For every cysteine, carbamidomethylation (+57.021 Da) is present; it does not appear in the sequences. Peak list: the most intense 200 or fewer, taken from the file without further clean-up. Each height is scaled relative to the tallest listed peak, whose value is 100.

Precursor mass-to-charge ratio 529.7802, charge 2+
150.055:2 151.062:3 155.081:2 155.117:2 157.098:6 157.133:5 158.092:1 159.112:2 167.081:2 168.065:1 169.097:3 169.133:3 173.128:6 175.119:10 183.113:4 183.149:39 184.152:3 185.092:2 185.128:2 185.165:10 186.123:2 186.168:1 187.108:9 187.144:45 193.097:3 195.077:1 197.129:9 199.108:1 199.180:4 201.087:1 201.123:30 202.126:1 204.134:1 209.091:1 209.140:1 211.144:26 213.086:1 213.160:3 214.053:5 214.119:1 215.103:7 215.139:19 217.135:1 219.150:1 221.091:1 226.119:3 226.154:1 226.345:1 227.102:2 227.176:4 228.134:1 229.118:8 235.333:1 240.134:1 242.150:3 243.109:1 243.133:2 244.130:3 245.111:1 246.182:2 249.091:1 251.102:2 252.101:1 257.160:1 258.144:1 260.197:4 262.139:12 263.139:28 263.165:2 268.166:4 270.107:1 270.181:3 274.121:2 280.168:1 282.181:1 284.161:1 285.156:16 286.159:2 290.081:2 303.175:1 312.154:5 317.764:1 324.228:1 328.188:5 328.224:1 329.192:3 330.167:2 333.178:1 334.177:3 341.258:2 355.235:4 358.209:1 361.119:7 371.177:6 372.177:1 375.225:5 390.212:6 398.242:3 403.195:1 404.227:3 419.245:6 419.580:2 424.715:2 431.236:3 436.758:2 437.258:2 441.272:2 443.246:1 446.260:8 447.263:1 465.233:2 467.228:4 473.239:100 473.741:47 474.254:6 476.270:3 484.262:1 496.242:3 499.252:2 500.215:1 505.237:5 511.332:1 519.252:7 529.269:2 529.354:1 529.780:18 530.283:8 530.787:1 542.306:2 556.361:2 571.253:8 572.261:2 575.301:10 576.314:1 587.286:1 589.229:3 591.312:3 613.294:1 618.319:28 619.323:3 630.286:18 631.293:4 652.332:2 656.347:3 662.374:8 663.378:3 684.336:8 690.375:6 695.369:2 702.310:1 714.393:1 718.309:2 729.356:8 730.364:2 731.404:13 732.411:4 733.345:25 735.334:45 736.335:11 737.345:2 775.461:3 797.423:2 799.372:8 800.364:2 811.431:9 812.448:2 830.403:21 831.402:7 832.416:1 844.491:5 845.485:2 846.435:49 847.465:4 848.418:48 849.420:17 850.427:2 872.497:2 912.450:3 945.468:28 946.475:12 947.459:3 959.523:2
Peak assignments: {"262.139": "y2 +DK", "375.225": "y3 +L", "446.260": "y4 +A", "575.301": "y5 +E", "735.334": "y6 +C", "848.418": "y7 +L", "424.715": "y7++", "945.468": "y8 +P", "473.239": "y8++", "211.144": "b2 +LP", "324.228": "b3 +L", "484.262": "b4 +C", "684.336": "b6 +EA", "797.423": "b7 +L", "912.450": "b8 +D", "244.130": "y2-H2O", "245.111": "y2-NH3", "718.309": "y6-NH3", "830.403": "y7-H2O", "183.149": "a2", "656.347": "a6", "529.780": "precursor++", "361.119": "internal CEA", "371.177": "internal PLC", "500.215": "internal PLCE", "571.253": "internal PLCEA", "184.152": "a2 M+1", "372.177": "internal PLC M+1", "447.263": "y4 M+1", "473.741": "y8++ M+1", "530.283": "precursor++ M+1", "530.787": "precursor++ M+2", "572.261": "internal PLCEA M+1", "736.335": "y6 M+1", "737.345": "y6 M+2", "831.402": "y7-H2O M+1", "849.420": "y7 M+1", "850.427": "y7 M+2", "946.475": "y8 M+1"}
Assignment: LPLCEALDK, 0.99
Theoretical neutral mass: 1057.5478 Da; Backbone bonds with an ion: 8 of 8; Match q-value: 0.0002; Observed mass: 1057.546 Da; Specificity: one end was not made by the enzyme; Order not shown by the fragments: none

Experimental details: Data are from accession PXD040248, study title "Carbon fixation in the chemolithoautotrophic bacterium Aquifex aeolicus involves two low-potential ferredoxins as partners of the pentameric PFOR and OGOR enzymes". In terms of species, the sample is from Aquifex aeolicus. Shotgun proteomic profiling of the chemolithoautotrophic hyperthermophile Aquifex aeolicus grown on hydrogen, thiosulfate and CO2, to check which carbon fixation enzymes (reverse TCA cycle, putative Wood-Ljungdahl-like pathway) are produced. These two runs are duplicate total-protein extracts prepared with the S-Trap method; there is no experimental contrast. Sample conditions: strain: VF5; material: cells; medium: SME mineral medium with thiosulfate under H2/CO2; time: late exponential phase; extract: total protein extract (5% SDS), S-Trap digestion. Peptides were generated by digestion with trypsin. Recorded with HCD fragmentation (instrument: Q Exactive).